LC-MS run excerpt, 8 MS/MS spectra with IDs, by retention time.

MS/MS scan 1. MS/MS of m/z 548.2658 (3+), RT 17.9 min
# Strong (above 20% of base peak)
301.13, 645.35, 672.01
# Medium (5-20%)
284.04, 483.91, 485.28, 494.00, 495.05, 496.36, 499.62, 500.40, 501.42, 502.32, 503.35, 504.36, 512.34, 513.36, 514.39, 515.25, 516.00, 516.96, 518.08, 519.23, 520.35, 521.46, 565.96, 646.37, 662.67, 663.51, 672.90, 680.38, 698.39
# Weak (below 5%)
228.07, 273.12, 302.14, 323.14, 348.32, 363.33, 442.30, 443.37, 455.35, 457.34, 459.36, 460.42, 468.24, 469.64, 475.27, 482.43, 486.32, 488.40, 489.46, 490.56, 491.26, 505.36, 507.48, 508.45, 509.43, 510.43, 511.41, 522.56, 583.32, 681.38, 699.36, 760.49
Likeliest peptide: YHPDKNKDPGSQEK (90%)
Explained peaks: 301.13 (b2), 491.26 (y4), 513.36 (b4), 565.96 (y10(2+)), 645.35 (y6), 646.37 (y6 isotope), 672.01 (y12(2+)), 760.49 (y7)

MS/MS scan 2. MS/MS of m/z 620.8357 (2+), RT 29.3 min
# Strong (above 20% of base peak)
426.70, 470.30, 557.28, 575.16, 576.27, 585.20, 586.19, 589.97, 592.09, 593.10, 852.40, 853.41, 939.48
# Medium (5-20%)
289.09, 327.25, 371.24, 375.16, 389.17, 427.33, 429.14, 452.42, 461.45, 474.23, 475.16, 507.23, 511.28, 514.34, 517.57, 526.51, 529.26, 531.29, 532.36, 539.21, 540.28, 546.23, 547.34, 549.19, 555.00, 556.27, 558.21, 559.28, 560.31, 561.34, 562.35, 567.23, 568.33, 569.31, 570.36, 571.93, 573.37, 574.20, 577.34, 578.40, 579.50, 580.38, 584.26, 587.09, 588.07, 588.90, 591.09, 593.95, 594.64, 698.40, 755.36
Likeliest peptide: TSLSPGSHVVTR (99%)
Explained peaks: 371.24 (b4-H2O), 375.16 (y3), 389.17 (b4), 426.70 (y8(2+)), 470.30 (y9(2+)), 474.23 (y4), 475.16 (y4 isotope), 698.40 (y6), 755.36 (y7), 852.40 (y8), 853.41 (y8 isotope), 939.48 (y9)

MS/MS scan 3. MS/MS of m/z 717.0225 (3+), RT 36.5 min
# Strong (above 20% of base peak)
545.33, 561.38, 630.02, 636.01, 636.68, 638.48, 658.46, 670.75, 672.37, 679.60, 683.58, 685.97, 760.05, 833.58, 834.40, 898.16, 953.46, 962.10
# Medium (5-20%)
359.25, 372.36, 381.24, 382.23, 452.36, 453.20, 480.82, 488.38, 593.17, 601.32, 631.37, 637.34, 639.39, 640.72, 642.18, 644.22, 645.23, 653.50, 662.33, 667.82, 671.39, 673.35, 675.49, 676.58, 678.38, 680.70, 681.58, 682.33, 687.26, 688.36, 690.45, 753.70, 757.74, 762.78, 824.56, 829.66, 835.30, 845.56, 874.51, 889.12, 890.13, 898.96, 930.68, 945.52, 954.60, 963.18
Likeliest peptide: ILQEFKDGEENESGIRER (99%)
Explained peaks: 545.33 (y9(2+)), 631.37 (b5), 638.48 (y11(2+)), 679.60 (y17(3+)), 760.05 (y13(2+)), 833.58 (y14(2+)), 845.56 (b15(2+)), 874.51 (b7), 898.16 (y15(2+)), 962.10 (y16(2+))

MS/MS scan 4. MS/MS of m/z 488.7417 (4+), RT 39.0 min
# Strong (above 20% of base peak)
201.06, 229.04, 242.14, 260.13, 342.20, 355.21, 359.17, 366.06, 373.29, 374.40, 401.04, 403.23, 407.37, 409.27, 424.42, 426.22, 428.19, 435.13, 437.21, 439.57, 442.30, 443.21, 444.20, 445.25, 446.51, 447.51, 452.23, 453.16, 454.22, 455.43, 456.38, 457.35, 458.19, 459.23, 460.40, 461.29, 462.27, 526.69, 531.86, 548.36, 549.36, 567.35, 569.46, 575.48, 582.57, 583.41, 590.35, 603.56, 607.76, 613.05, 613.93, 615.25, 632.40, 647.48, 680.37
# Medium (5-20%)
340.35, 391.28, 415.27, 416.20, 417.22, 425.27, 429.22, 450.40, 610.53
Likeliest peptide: NNKEELEFMHIAHPSR (99%)
Explained peaks: 201.06 (a2), 229.04 (b2), 342.20 (y3-NH3), 359.17 (y3), 548.36 (y9(2+)), 567.35 (y5), 613.05 (y10(2+)), 615.25 (b5), 680.37 (y6)

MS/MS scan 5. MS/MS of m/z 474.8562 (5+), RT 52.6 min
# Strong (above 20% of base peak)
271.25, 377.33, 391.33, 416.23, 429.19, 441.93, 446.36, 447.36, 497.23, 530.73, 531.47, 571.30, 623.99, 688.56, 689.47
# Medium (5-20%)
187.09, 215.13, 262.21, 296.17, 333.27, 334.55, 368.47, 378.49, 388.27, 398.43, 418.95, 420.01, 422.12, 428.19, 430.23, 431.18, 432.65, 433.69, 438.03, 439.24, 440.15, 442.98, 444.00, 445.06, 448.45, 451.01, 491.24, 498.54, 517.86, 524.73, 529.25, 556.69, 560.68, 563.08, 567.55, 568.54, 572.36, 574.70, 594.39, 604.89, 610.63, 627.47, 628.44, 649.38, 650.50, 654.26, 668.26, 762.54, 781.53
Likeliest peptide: LGRDEPLTLEIVQHLDAHTGR (99%)
Explained peaks: 215.13 (y2-NH3), 333.27 (y3), 391.33 (b7(2+)), 441.93 (b8(2+)), 497.23 (y13(3+)), 498.54 (b9(2+)), 517.86 (y9(2+)), 530.73 (y14(3+)), 563.08 (b10(2+)), 567.55 (y10(2+)), 571.30 (b5), 623.99 (y11(2+)), 668.26 (b6), 688.56 (y12(2+)), 781.53 (b7)

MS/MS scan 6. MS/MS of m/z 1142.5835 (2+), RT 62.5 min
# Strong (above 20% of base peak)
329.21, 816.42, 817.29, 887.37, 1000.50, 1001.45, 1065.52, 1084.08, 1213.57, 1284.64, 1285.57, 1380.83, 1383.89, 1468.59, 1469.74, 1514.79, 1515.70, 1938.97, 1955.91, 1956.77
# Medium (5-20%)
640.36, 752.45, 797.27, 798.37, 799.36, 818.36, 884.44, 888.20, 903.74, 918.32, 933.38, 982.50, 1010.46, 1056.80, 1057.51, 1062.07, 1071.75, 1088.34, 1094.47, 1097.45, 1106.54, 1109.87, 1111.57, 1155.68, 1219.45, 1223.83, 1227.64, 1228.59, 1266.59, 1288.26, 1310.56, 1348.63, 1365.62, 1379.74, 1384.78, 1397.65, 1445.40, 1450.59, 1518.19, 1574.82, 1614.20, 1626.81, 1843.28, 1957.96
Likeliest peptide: AIAAGADTVMVGNILAGTEEAPGR (90%)
Explained peaks: 329.21 (y3), 640.36 (y6-H2O), 752.45 (b9-H2O), 798.37 (y8-H2O or y16-H2O(2+)), 816.42 (y8), 884.44 (b10-NH3), 887.37 (y9), 888.20 (y9 isotope), 982.50 (b11-H2O or y10-H2O), 1000.50 (y10 or b11), 1057.51 (b12), 1227.64 (y12), 1266.59 (y13-H2O or b14-H2O), 1284.64 (y13), 1365.62 (y14-H2O), 1379.74 (b15-H2O), 1397.65 (b15), 1468.59 (b16), 1469.74 (b16 isotope), 1514.79 (y15), 1515.70 (y15 isotope), 1626.81 (b18), 1938.97 (b21-NH3), 1955.91 (b21), 1956.77 (b21 isotope), 1957.96 (y20)

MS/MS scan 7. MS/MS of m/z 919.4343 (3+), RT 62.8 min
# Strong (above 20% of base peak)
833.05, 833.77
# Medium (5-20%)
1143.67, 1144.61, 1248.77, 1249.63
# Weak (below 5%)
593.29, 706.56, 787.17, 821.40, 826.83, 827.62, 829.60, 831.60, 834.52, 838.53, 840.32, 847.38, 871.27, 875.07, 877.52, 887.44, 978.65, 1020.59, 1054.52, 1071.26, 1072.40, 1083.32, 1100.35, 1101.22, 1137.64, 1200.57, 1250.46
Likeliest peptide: FIPISGWQGDNMIDKSENMPWYK (90%)
Explained peaks: 833.05 (y21(3+)), 1100.35 (y18(2+)), 1143.67 (y19(2+)), 1248.77 (y21(2+))

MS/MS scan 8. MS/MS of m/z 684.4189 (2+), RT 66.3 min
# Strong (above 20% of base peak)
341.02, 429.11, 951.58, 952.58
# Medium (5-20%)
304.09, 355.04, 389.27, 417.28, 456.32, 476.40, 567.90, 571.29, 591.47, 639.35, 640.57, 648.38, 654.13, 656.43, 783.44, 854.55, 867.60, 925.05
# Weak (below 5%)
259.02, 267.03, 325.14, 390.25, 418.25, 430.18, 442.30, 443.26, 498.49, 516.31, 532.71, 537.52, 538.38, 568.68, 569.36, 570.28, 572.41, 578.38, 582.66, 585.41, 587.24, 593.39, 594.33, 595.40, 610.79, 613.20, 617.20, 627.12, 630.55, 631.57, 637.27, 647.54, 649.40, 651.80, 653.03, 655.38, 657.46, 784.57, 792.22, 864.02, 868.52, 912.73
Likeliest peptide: FGVIPAVIDPVIK (99%)
Explained peaks: 304.09 (b3), 389.27 (a4), 417.28 (b4), 418.25 (b4 isotope), 456.32 (y4), 476.40 (y9(2+)), 571.29 (y5), 572.41 (y5 isotope), 585.41 (b6), 656.43 (a7), 783.44 (y7), 784.57 (y7 isotope), 854.55 (y8), 951.58 (y9), 952.58 (y9 isotope)

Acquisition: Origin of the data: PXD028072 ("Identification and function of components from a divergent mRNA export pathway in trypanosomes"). The biological material was derived from Trypanosoma cruzi Dm28c. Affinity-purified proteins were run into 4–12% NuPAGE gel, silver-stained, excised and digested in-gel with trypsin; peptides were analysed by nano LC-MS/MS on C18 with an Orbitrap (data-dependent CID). Conditions of this sample: strain: Dm28c; genotype: wild type. Proteins were proteolysed with trypsin. Acquired on LTQ Orbitrap XL ETD. MS2 resolution: low (0.5 m/z tolerance).